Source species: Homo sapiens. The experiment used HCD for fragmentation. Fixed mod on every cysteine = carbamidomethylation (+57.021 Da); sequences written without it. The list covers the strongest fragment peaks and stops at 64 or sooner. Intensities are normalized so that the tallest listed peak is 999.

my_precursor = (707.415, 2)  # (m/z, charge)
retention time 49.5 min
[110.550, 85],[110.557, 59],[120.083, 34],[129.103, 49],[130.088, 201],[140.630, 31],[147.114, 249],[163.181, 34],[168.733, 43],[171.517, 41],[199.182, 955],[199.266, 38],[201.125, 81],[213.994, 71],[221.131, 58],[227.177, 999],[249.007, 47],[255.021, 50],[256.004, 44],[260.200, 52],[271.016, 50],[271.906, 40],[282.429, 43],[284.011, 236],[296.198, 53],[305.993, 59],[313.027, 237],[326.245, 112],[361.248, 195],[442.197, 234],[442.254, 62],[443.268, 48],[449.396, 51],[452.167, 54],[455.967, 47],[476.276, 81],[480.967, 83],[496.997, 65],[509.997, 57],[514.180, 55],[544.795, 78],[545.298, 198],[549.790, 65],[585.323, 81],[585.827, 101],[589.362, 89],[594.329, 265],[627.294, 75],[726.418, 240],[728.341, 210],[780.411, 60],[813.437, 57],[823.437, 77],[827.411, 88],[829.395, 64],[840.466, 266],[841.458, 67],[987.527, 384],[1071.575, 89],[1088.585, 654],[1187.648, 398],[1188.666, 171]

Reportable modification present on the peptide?
No modifications to list.

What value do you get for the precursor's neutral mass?
1412.815 Da, obtained as 2 × (m/z − 1.00728).

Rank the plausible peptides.
LLVTFNHLDTIK - very high, 99%

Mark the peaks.
immonium F 120.083, y(1)-18 129.103, y(1)-17 130.088, y(1) 147.114, a(2) 199.182, VT internal 201.125, b(2) 227.177, y(2) 260.200, b(3) 326.245, y(3) 361.248, y(4) 476.276, y(9)^2 544.795, y(10)-18^2 585.323, y(10)-18^2 13C 585.827, y(5) 589.362, y(10)^2 594.329, y(6) 726.418, y(7)-17 823.437, y(7) 840.466, y(8) 987.527, y(9) 1088.585, y(10) 1187.648

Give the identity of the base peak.
It is b(2) at m/z 227.177: the first 2 residues (LL), charge 1+.